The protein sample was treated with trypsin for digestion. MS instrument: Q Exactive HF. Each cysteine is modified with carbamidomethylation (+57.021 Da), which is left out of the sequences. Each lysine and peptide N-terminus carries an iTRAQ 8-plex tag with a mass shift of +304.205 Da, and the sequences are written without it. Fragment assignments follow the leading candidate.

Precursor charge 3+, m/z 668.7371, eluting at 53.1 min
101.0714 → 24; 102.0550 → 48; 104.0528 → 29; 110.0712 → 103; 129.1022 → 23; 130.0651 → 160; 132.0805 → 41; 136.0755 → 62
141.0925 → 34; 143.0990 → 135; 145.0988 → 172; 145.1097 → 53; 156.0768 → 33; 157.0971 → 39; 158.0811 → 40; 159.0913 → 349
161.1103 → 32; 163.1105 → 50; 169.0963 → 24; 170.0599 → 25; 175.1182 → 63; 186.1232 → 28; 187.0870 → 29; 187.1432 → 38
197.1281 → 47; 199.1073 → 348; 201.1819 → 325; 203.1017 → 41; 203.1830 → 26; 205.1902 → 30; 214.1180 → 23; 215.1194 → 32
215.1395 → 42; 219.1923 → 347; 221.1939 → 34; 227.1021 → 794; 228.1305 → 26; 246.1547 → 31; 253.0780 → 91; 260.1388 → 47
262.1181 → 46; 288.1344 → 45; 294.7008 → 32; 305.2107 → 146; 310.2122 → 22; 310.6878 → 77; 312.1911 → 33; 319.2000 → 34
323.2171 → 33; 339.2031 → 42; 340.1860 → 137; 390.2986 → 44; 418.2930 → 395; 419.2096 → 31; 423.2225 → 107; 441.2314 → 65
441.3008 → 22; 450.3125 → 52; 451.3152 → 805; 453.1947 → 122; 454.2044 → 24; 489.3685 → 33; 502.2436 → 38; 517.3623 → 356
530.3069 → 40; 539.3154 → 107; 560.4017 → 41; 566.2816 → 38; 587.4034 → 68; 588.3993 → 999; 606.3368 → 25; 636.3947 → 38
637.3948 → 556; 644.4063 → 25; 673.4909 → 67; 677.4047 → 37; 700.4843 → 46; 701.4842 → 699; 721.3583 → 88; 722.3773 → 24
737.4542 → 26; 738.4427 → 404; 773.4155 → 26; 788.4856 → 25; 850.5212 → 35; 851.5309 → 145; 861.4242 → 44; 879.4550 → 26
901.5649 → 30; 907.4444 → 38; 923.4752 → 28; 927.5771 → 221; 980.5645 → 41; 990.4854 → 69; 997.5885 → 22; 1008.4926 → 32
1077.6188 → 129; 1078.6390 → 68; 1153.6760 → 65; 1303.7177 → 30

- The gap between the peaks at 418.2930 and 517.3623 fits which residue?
  The peaks are 99.0693 apart, matching valine (V) with residue mass 99.0684.

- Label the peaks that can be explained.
  102.0550: imm. E; 159.0913: imm. W; 187.1432: int IT-28; 197.1281: int IT-18; 199.1073: int PE-28; 215.1395: int IT; 227.1021: int PE; 260.1388: int TW-28; 288.1344: int TW; 305.2107: cleaved tag; 310.6878: y2-17^2; 319.2000: y2^2; 340.1860: int IPE; 390.2986: a1; 418.2930: b1; 441.2314: int PEIT; 451.3152: y1; 453.1947: int PEPE; 489.3685: a2; 517.3623: b2; 530.3069: y6-18^2; 539.3154: y6^2; 560.4017: a3; 566.2816: int PEPEI; 588.3993: b3; 637.3948: y2; 673.4909: a4; 701.4842: b4; 738.4427: y3; 851.5309: y4; 927.5771: b6; 980.5645: y5; 1077.6188: y6; 1153.6760: b8; 1303.7177: y8

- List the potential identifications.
    LVAIPEPEITWK: almost certain, 99%

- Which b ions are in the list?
  b1, b2, b3, b4, b6 and b8.

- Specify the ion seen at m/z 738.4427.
  m/z: 738.4427 | Ion: y3 | Description: the last 3 residues (TWK), charge 1+